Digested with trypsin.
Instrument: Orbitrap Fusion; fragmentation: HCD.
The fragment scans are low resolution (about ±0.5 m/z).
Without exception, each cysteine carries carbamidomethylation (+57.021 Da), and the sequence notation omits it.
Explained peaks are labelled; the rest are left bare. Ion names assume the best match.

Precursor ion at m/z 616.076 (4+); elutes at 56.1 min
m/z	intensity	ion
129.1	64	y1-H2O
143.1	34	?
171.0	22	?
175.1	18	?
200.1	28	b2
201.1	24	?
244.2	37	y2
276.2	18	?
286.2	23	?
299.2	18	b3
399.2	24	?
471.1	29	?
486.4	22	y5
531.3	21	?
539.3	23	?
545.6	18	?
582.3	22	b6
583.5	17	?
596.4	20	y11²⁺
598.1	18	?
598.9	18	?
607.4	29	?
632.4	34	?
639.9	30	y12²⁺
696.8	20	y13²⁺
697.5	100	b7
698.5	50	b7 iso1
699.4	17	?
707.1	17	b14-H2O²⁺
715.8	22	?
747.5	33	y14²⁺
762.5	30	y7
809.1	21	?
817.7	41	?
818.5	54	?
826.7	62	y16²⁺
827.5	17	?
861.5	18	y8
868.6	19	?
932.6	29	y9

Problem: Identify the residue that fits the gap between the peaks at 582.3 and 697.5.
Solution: For a gap of 115.2, the match is aspartate (D), with residue mass 115.0.

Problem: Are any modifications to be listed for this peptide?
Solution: Yes, specifically oxidation on M18.

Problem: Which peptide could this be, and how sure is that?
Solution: AKVIGIDLGTTNSCVAVM[Oxidation]EGGKPK
Estimated probability: 99%

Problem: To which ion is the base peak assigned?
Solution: m/z 697.5 is assigned as b7, that is, the first 7 residues (AKVIGID), charge 1+.

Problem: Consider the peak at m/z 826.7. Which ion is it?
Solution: m/z: 826.7 | Ion: y16²⁺ | Description: the last 16 residues (GTTNSCVAVMEGGKPK), charge 2+

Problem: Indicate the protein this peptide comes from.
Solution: Chaperone protein DnaK (dnaK, A0A7Y7QSV5, Sphingomonas sanguinis), residues 2 to 25 (other genes whose proteins hold it: 1).

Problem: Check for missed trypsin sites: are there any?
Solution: Missed cleavages: 1; C-terminal to K2.